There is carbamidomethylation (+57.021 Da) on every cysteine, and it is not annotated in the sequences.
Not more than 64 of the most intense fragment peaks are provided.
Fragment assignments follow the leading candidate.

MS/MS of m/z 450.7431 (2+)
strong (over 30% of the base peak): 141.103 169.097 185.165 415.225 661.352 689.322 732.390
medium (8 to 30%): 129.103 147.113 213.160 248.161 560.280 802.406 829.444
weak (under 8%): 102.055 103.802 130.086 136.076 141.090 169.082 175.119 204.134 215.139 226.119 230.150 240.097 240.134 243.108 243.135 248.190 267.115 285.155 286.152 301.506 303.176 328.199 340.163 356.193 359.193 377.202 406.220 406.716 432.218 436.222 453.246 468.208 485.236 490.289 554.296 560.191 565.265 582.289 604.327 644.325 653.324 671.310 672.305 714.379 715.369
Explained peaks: y_1 +K 147.113; y_2 +T 248.161; y_3 +E 377.202; y_4 +L 490.289; y_5 +N 604.327; y_6 +G 661.352; y_7 +A 732.390; y_8 +P 829.444; y_8++ 415.225; b_2 +AP 169.097; b_3 +A 240.134; b_7 653.324; y_1-H2O 129.103; y_1-NH3 130.086; y_2-H2O 230.150; y_3-H2O 359.193; y_6-NH3 644.325; y_7-H2O 714.379; y_7-NH3 715.369; y_8-H2O++ 406.220; y_8-NH3++ 406.716; a_2 141.103; internal-LE-CO 215.139; internal-PAG 226.119; internal-AGN 243.108; internal-LE 243.135; internal-GNL 285.155; internal-PAGN 340.163; internal-AGNL 356.193; internal-PAGNL 453.246; internal-PAGNLE 582.289; immonium E 102.055
Best hit: APAGNLETK
ID confidence: 99%
Modifications: none
Calculated mass: 899.4712 Da
Share of listed intensity explained: 70%
Backbone bonds with an ion: 8 of 8
From protein: Ribosomal oxygenase 1 (RIOX1, Q5ZMM1)
Residues: 99-107
Observed mass: 899.472 Da
Order not fixed by the main ion series: none

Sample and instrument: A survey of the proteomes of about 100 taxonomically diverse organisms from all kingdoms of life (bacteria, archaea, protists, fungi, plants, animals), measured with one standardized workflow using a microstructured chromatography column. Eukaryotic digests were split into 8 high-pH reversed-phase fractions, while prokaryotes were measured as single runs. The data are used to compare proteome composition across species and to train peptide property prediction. The digest was prepared with trypsin. Fragment spectra were generated by HCD and measured on Q Exactive.